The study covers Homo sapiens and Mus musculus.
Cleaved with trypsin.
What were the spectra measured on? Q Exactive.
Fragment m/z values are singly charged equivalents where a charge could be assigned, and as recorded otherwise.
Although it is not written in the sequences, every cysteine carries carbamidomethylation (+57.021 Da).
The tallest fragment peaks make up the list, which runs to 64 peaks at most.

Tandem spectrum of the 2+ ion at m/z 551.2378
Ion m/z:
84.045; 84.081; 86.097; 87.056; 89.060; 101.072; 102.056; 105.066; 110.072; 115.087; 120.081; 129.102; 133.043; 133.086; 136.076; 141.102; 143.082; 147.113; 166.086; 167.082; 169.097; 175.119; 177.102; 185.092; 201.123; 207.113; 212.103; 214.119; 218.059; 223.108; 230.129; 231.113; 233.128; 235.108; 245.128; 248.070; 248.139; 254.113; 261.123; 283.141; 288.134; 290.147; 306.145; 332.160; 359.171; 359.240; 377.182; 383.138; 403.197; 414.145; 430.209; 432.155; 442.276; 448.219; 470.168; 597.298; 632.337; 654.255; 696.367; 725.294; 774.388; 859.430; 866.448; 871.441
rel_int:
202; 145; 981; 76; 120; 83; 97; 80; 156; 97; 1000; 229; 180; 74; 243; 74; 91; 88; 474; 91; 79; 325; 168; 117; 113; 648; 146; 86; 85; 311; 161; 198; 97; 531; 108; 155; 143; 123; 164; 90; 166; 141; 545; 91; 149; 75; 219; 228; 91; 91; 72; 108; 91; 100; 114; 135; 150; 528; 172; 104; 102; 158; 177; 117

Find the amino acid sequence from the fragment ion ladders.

The neutral mass is 1100.461 Da for the 2+ precursor at m/z 551.2378.

Reading the y ions from the C-terminus, with water plus a proton (19.018) as the start:
y1 166.086: +147.068 = F
y2 223.108: +57.022 = G
y3 383.138: +160.030 = C(+57.02)
y4 470.168: +87.030 = S
y6 654.255: +184.087 = a gap (could be P + S, in either order)
y7 725.294: +71.039 = A
MH+ - last y ion: 376.17 = unidentified residues

The b ions, taken from the N-terminus, build up from a proton (1.007):
b2 235.108: +234.101 = a gap (could be A + Y, or F + S, or H + P, in either order)
b3 306.145: +71.037 = A
b4 377.182: +71.037 = A
b5 448.219: +71.037 = A

Combined: (234.101 Da)AAA(184.087 Da)SCGF. These steps give only the mass of each gap.

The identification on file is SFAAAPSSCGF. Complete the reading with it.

The gap of 234.101 is SF, calculated 234.100.
The gap of 184.087 is PS, calculated 184.085.
Its calculated mass is 1100.460 Da, and the precursor gives 1100.461.

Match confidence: 99%
Matched peaks: AA-CO internal = 115.09; immonium F = 120.08; immonium C(cam) = 133.04; AP-CO internal = 141.10; AA internal = 143.08; y1 = 166.09; PS-H2O internal = 167.08; AP internal = 169.10; PS internal = 185.09; a2 = 207.11; AAA internal = 214.12; CG internal = 218.06; y2 = 223.11; b2 = 235.11; SC internal = 248.07; b3-H2O = 288.13; b3 = 306.15; b4-H2O = 359.17; b4 = 377.18; y3 = 383.14; b5-H2O = 430.21; PSSC internal = 432.16; b5 = 448.22; y4 = 470.17; y6 = 654.26; y7 = 725.29